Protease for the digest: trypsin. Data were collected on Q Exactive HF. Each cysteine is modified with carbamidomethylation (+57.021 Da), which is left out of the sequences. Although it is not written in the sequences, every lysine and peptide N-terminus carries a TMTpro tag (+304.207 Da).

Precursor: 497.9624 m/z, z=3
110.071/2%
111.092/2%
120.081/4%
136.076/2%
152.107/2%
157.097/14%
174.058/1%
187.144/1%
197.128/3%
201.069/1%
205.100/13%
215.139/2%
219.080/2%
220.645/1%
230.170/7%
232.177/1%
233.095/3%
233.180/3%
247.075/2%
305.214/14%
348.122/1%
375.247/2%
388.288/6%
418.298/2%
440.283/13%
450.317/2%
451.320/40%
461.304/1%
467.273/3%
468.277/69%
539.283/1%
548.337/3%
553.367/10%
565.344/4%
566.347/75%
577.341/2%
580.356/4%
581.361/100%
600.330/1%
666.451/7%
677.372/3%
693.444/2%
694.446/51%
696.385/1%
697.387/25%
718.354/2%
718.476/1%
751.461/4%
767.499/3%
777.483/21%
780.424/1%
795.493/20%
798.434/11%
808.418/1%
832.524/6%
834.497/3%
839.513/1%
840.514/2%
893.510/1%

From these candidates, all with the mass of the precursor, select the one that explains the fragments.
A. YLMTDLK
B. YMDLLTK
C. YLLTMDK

Answer: C

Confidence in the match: firm
Labelled peaks: 581.361 b2+, 566.347 y2+, 468.277 b1+, 694.446 b3+, 451.320 y1+, 697.387 y3+, 777.483 b4-H2O+, 795.493 b4+, 305.214 whole tag, 205.100 int. TM-CO, 440.283 a1+, 798.434 y4+, 553.367 a2+, 666.451 a3+, 767.499 a4+, 197.128 int. LT-H2O, 233.095 int. TM, 548.337 y2-H2O+, 247.075 int. MD, 215.139 int. LT, 219.080 int. MD-CO, 136.076 imm. Y, 348.122 int. TMD, 780.424 y4-H2O+, 187.144 int. LT-CO, 893.510 y5-H2O+